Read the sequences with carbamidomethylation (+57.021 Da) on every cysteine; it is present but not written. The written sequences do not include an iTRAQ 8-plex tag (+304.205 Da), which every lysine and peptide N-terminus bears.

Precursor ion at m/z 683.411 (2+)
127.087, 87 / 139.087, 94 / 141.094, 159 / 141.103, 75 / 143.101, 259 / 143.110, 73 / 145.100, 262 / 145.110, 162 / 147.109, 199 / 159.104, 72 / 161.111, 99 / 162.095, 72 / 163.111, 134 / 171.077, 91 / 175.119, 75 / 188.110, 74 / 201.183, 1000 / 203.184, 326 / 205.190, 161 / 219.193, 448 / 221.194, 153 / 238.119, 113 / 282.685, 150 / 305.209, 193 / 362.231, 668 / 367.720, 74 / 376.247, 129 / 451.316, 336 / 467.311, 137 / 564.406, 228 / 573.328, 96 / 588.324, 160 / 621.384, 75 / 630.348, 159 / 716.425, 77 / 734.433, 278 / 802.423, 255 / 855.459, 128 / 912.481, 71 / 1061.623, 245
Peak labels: y1 +K at 451.32, y2 +I at 564.41, b1 +G at 362.23, b3 +PE at 588.32, b5 +VD at 802.42, cleaved tag at 305.21
Candidates:
  GPEVDIK	45%
  GPEVDLK	45%
Leucine and isoleucine cannot be told apart here.
Measured neutral mass: 1364.807 Da

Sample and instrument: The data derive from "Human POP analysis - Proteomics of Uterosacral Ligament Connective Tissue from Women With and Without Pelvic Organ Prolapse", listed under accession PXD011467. Organism: Homo sapiens. Recorded for this sample: material: uterosacral ligament connective tissue. Proteins were digested with trypsin. The instrument used was Q Exactive.